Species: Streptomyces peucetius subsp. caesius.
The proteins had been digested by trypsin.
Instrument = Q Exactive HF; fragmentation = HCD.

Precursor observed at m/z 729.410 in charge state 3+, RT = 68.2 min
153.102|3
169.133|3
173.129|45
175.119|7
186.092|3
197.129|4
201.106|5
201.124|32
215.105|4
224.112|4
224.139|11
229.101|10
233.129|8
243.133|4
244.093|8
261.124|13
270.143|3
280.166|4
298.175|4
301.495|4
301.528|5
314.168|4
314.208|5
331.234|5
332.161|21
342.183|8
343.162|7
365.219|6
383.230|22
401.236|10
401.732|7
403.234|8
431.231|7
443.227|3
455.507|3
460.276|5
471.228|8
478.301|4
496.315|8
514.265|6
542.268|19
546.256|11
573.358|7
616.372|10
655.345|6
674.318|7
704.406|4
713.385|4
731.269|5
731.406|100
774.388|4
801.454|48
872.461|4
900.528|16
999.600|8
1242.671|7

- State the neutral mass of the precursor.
  The expression (m/z − 1.00728) × 3 evaluates to 2185.208 Da.

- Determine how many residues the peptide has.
  20 residues.

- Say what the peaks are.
  331.234 [y3+]; 460.276 [y4+]; 573.358 [y5+]; 704.406 [y6+]; 801.454 [y7+]; 900.528 [y8+]; 999.600 [y9+]; 1242.671 [y11+]; 201.124 [b2+]; 314.208 [b3+]; 401.236 [b4+]; 383.230 [b4-H2O+]; 496.315 [b5-H2O+]; 173.129 [a2+]; 280.166 [internal-SIP-H2O]; 298.175 [internal-SIP]; 314.168 [internal-LEA]; 332.161 [internal-PYA]; 342.183 [internal-PML]; 343.162 [internal-VDQ]; 431.231 [internal-PYAV]; 471.228 [internal-PMLE]; 542.268 [internal-PMLEA]; 546.256 [internal-PYAVD]; 655.345 [internal-PMLEAI]; 674.318 [internal-PYAVDQ]

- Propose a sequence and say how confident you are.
  TVLSIPYAVDQVVPMLEAIK [0.99]

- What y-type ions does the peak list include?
  y3, y4, y5, y6, y7, y8, y9 and y11.

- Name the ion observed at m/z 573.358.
  That's y5+ at m/z 573.358, in other words the last 5 residues (LEAIK), charge 1+.

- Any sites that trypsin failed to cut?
  No site was missed.